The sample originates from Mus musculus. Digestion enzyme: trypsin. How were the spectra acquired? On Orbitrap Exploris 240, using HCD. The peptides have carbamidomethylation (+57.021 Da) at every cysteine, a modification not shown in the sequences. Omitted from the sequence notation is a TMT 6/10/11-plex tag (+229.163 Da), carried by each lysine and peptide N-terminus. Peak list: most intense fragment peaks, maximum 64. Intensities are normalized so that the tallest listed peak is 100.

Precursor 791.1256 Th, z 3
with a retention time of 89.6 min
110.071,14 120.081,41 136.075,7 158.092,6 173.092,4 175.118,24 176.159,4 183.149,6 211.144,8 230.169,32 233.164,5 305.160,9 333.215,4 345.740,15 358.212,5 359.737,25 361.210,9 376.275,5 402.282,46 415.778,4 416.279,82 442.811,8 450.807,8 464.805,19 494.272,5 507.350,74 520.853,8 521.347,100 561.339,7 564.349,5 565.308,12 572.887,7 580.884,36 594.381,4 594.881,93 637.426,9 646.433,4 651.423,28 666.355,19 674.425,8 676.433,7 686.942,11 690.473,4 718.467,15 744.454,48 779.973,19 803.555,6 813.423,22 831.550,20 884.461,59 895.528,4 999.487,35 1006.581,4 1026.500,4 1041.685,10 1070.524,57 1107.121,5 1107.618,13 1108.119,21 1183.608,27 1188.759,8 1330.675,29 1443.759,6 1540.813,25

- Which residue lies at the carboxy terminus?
  R, arginine.

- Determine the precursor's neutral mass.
  The neutral mass is 2370.355 Da, from (m/z − 1.00728) × 3.

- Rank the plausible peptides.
  MKLPIFIADAFTATAFR
Chance of being right: 99%
Alternative assignments: none close

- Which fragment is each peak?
  120.081 -> immonium F, 158.092 -> y_1-NH3, 173.092 -> internal TA, 175.118 -> y_1, 183.149 -> internal LP-CO, 211.144 -> internal LP, 230.169 -> cleaved tag, 305.160 -> y_2-NH3, 333.215 -> a_1, 358.212 -> internal PIF, 359.737 -> b_2^2+, 361.210 -> b_1, 416.279 -> b_3^2+, 464.805 -> b_4^2+, 494.272 -> y_4, 521.347 -> b_5^2+, 565.308 -> y_5, 594.881 -> b_6^2+, 651.423 -> b_7^2+, 666.355 -> y_6, 686.942 -> b_8^2+, 690.473 -> a_2, 718.467 -> b_2, 744.454 -> b_9^2+, 779.973 -> b_10^2+, 803.555 -> a_3, 813.423 -> y_7, 831.550 -> b_3, 884.461 -> y_8, 999.487 -> y_9, 1041.685 -> b_5, 1070.524 -> y_10, 1183.608 -> y_11, 1188.759 -> b_6, 1330.675 -> y_12, 1443.759 -> y_13, 1540.813 -> y_14